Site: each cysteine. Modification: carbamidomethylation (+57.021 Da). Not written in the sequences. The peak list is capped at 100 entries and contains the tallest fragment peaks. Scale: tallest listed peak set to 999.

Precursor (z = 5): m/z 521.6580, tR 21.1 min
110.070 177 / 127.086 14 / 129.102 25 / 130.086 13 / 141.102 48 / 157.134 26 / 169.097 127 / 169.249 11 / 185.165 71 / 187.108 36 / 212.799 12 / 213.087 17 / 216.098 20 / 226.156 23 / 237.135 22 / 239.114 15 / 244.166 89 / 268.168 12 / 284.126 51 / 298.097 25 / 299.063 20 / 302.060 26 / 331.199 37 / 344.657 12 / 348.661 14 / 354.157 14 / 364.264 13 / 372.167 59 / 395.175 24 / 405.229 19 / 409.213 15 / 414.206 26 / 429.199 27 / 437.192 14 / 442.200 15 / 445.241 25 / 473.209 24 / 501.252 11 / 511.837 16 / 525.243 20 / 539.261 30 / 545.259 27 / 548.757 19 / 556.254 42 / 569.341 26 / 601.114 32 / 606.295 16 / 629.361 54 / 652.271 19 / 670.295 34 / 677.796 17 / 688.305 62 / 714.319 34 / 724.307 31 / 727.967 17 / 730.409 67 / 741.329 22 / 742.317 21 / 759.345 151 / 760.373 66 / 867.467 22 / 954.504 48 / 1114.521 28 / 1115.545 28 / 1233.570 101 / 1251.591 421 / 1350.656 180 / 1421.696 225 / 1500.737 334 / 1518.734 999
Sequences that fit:
  SFHTTNALVDPAVHCSHTAINSPK (prob. 0.99)
Molecular formula: C112H174N34O36S
Intensity explained: 83%
Annotation:
* 244.17 = y(2)
* 331.20 = y(3)
* 445.24 = y(4)
* 629.36 = y(6)
* 730.41 = y(7)
* 867.47 = y(8)
* 954.50 = y(9)
* 1114.52 = y(10)
* 1251.59 = y(11)
* 1350.66 = y(12)
* 1421.70 = y(13)
* 1518.73 = y(14)
* 545.26 = y(15)^3
* 372.17 = b(3)
* 473.21 = b(4)
* 688.31 = b(6)
* 344.66 = b(6)^2
* 759.35 = b(7)
* 129.10 = y(1)-H2O
* 130.09 = y(1)-NH3
* 226.16 = y(2)-H2O
* 548.76 = y(10)-H2O^2
* 1233.57 = y(11)-H2O
* 1500.74 = y(14)-H2O
* 354.16 = b(3)-H2O
* 556.25 = b(5)-H2O
* 670.30 = b(6)-H2O
* 741.33 = b(7)-H2O
* 742.32 = b(7)-NH3
* 141.10 = internal PA-CO
* 169.10 = internal PA
* 213.09 = internal DP
* 216.10 = internal TN
* 237.14 = internal VH
* 239.11 = internal HT
* 268.17 = internal PAV
* 284.13 = internal DPA
* 298.10 = internal HC
* 110.07 = immonium H

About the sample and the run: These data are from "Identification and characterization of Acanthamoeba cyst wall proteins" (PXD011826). Taxon: Acanthamoeba castellanii str. Neff. Sample conditions: strain: Neff; material: purified mature cyst walls. The protease used was trypsin.